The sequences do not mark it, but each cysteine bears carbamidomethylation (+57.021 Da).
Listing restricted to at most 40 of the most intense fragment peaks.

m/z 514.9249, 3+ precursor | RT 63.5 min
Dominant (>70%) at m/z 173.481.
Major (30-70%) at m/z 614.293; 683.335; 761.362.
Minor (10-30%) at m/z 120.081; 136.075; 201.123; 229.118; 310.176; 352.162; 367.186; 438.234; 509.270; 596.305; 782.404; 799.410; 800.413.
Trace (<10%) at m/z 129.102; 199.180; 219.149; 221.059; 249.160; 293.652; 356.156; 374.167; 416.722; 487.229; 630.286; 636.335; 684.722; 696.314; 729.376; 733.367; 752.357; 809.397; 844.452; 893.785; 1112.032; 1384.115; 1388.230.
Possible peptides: {"VDHYVFVSSAGAYK": "confident"}
Formula: C72H103N17O21
Theoretical neutral mass: 1541.7514 Da
Intensity explained: 52%
Bonds covered: 8 of 13
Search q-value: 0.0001
Neutral mass: 1541.753 Da
Residues whose order the peaks leave open: V1-H3, Y4-V5, G11-A12, Y13-K14
Peak identities:
310.176  y2
438.234  y4
509.270  y5
596.305  y6
683.335  y7
782.404  y8
352.162  b3
614.293  b5
761.362  b6
129.102  y1-H2O
733.367  a6
120.081  F immonium
136.075  Y immonium

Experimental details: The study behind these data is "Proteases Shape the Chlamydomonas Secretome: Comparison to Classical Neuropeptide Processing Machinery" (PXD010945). Origin (species): Chlamydomonas reinhardtii. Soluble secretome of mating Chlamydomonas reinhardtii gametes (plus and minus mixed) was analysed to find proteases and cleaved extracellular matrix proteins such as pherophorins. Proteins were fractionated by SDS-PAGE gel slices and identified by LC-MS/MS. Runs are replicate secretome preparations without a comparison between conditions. The sample: material: soluble secretome of mating gametes; extract: SDS-PAGE gel slice, tryptic digest. The proteins were cleaved with trypsin. The peptide ions were fragmented by HCD; the mass spectrometer was Orbitrap Fusion.